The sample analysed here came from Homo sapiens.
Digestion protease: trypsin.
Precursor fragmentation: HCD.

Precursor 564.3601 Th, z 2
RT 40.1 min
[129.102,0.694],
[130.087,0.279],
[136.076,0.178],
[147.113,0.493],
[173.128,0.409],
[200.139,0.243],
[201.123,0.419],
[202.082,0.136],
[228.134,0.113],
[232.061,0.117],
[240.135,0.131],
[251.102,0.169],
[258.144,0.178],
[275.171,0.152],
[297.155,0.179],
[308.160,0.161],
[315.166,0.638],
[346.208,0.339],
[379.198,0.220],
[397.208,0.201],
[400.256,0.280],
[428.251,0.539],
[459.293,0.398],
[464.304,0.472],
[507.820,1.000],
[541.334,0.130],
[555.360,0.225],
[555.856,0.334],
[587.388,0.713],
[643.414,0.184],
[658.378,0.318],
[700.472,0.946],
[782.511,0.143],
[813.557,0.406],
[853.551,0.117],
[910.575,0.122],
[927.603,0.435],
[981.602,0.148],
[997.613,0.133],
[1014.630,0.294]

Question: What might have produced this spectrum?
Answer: LSNLIKLAQK
How sure: 99%
Not ruled out: nothing close

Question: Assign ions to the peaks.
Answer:
- y9++, 507.820
- y6+, 700.472
- y5+, 587.388
- y1-H2O+, 129.102
- b3+, 315.166
- b4+, 428.251
- y1+, 147.113
- y8++, 464.304
- y8+, 927.603
- b2+, 201.123
- a2+, 173.128
- y7+, 813.557
- y4+, 459.293
- y3+, 346.208
- y9+, 1014.630
- a4+, 400.256
- y1-NH3+, 130.087
- int(NL-CO), 200.139
- precursor-H2O++, 555.360
- b3-H2O+, 297.155
- y2-NH3+, 258.144
- y2+, 275.171
- b9+, 981.602
- b7+, 782.511
- int(SN), 202.082
- y9-NH3+, 997.613
- b5+, 541.334
- y8-NH3+, 910.575
- b8+, 853.551
- int(NL), 228.134

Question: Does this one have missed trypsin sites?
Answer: 1 missed, following K6.

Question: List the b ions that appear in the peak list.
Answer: b2, b3, b4, b5, b7, b8 and b9.